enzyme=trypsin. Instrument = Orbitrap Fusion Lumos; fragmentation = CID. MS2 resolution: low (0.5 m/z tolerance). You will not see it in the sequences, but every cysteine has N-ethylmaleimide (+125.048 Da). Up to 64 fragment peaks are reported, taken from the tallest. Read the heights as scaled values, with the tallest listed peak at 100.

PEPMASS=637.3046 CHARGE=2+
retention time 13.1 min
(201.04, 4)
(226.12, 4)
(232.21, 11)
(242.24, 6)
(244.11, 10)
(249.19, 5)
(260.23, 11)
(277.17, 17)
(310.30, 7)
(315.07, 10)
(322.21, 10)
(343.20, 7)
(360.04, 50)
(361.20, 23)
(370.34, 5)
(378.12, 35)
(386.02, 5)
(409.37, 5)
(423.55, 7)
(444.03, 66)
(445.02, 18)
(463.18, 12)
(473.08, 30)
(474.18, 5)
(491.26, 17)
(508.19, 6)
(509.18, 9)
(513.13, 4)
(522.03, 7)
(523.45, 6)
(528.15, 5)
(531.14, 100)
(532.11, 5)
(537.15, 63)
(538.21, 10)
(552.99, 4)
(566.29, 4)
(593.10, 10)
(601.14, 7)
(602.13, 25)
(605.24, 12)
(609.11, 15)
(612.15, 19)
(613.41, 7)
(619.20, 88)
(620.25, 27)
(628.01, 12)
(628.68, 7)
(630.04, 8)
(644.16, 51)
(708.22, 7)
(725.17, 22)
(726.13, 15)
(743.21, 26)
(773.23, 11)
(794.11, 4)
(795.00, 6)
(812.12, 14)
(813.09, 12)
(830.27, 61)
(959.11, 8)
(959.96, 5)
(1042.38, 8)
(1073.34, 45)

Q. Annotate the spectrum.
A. 531.14 y5; 444.03 y4 or b4; 537.15 y10²⁺; 830.27 y8; 644.16 y6; 1073.34 y10; 473.08 a5; 743.21 b7; 602.13 a6; 725.17 b7-H2O; 612.15 b6-H2O; 628.01 prec-H2O²⁺; 773.23 y7; 315.07 b3; 630.04 b6; 1042.38 b10; 528.15 y10-H2O²⁺; 532.11 y5 M+1; 201.04 b2; 513.13 y5-H2O

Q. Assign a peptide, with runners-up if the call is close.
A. TVNEGEISPDGR
Confidence in the match: firm, 99%

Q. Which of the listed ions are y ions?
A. y5, y6, y7, y8 and y10.

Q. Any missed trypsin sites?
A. Zero missed sites.

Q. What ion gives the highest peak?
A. Peak m/z 531.14 -> y5: the last 5 residues (SPDGR), charge 1+.

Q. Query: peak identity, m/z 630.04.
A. The peak at m/z 630.04 comes from b6, that is, the first 6 residues (TVNEGE), charge 1+.